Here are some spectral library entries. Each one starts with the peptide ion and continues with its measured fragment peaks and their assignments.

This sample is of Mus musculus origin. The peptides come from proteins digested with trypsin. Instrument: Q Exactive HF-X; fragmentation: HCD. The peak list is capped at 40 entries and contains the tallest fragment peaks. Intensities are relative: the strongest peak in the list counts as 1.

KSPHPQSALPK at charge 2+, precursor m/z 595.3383
84.081,0.279 "imm K-NH3"
110.072,0.096 "imm H"
129.102,0.707 "y1-H2O+"
130.087,0.088 "y1-NH3+"
147.113,0.327 "y1+"
166.061,0.108
217.104,0.110
226.155,0.217 "y2-H2O+"
235.119,0.496
244.165,1.000 "y2+"
276.171,0.082
285.010,0.086
285.119,0.123
287.007,0.099
294.181,0.408
299.063,0.114
303.130,0.184
322.151,0.110 "internal SPH"
355.070,0.270
357.068,0.393
381.214,0.166
404.192,0.112
414.178,0.099
422.200,0.156
432.185,0.152
438.235,0.214
439.249,0.188 "y8++"
450.256,0.152
487.775,0.395 "y9++"
497.271,0.130 "internal PQSAL"
502.774,0.126
525.266,0.105
531.293,0.116 "y10++"
578.293,0.317
586.331,0.113 "precursor-H2O++"
731.384,0.118
740.430,0.606 "y7+"
818.412,0.081
946.509,0.269 "b9+"
974.550,0.091 "y9+"
Confidence in the match: 0.99

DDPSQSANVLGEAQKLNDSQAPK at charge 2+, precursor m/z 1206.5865
244.165,0.417 "y2+"
295.141,0.080 "internal PSQ-H2O"
313.151,0.111 "internal PSQ"
315.203,0.171 "y3+"
525.195,0.064 "b5-H2O+"
530.293,0.301 "y5+"
630.233,0.092 "b6+"
645.316,0.078 "y6+"
683.261,0.077 "b7-H2O+"
684.341,0.102 "y13-H2O++"
701.273,0.100 "b7+"
759.364,0.170 "y7+"
815.313,0.094 "b8+"
856.446,0.068 "y16++"
872.450,0.173 "y8+"
897.357,0.071 "b9-NH3+"
914.386,0.296 "b9+"
935.486,0.125 "y18++"
1000.539,0.159 "y9+"
1027.474,0.117 "b10+"
1083.049,0.150 "y21-NH3++"
1091.560,1.000 "y21++"
1128.601,0.086 "y10+"
1142.550,0.087
1149.082,0.076 "y22++"
1197.593,0.073 "precursor-H2O++"
1198.080,0.266 "precursor-NH3++"
1199.634,0.209 "y11+"
1255.623,0.073
1328.679,0.086 "y12+"
1385.704,0.522 "y13+"
1498.788,0.423 "y14+"
1597.858,0.105 "y15+"
1653.829,0.073 "b16+"
1711.892,0.109 "y16+"
1782.947,0.084 "y17+"
1783.928,0.074
1869.982,0.103 "y18+"
1882.884,0.091 "b18+"
2169.027,0.068 "b21+"
Confidence in the match: 0.99

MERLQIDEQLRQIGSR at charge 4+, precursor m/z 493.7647
136.076,0.235
147.113,0.131
157.133,0.139
175.119,0.220 "y1+"
183.149,0.130
185.128,0.135
187.108,0.129
204.134,0.110
211.143,0.138
216.611,0.158
249.160,0.130
274.153,0.130
415.253,0.121 "y7++"
473.223,0.352
479.292,0.245
479.785,0.111
482.013,0.105
527.291,0.114 "internal ERLQ"
530.275,0.106 "b4+"
534.798,0.136 "y9-H2O++"
543.804,0.719 "y9++"
548.321,0.190
561.323,0.160
571.327,0.365 "y14+++"
571.987,0.125
580.311,0.111
601.317,1.000 "y10++"
608.339,0.181
608.668,0.312
614.338,0.975 "y15+++"
617.997,0.150
657.861,0.427 "y11++"
658.340,0.584 "b5+"
659.333,0.112
689.379,0.159
693.393,0.165
755.403,0.135
775.480,0.165
802.464,0.246
873.507,0.129
Confidence in the match: 0.99

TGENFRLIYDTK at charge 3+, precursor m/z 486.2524
102.056,0.088 "imm E"
120.081,0.175 "imm F"
129.102,0.660 "y1-H2O+"
130.087,0.263 "y1-NH3+"
131.081,0.212 "a2+"
136.076,0.259 "imm Y"
141.066,0.086 "b2-H2O+"
147.113,0.490 "y1+"
159.077,0.338 "b2+"
183.150,0.063
187.071,0.080 "internal GE"
230.151,0.182 "y2-H2O+"
244.165,0.126
248.161,1.000 "y2+"
258.146,0.076
260.197,0.066
276.156,0.172
279.098,0.064 "internal YD"
305.182,0.224
340.186,0.076
363.186,0.105 "y3+"
452.776,0.266
468.239,0.113
501.207,0.078
526.252,0.171 "y4+"
573.388,0.068
574.396,0.092
585.318,0.169 "y9++"
628.332,0.071
649.838,0.153 "y10++"
666.346,0.091
669.848,0.069
671.380,0.079
678.351,0.569 "y11++"
808.438,0.080
830.461,0.081
922.474,0.167
923.490,0.072
1051.520,0.171
1108.543,0.473
Confidence in the match: 0.99

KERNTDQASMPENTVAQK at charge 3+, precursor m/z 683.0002
147.112,0.076 "y1+"
217.331,0.105
346.208,0.130 "y3+"
372.684,0.068 "b6++"
405.178,0.084
423.151,0.063
436.711,0.073 "b7++"
443.734,0.429 "y8++"
445.274,0.060 "y4+"
458.235,0.068
472.232,0.149 "b8++"
498.230,0.061
506.744,0.148 "b9-H2O++"
507.240,0.163 "b9-NH3++"
515.749,0.288 "b9++"
534.261,0.076
534.758,0.087
543.272,0.157
572.268,0.087 "b10-H2O++"
572.759,0.056 "b10-NH3++"
581.269,0.079 "b10++"
612.298,0.056 "internal PENTVA"
623.419,0.056
654.424,0.053
660.367,0.139 "y6+"
741.342,0.073
744.358,0.136 "b6+"
789.410,0.094 "y7+"
852.416,0.055
869.429,0.069 "y8-NH3+"
872.417,0.055 "b7+"
886.462,1.000 "y8+"
909.926,0.054
943.446,0.055 "b8+"
1012.487,0.096 "b9-H2O+"
1017.497,0.095 "y9+"
1030.484,0.119 "b9+"
1104.533,0.116 "y10+"
1133.533,0.077 "a10+"
1161.535,0.188 "b10+"
Confidence in the match: 0.99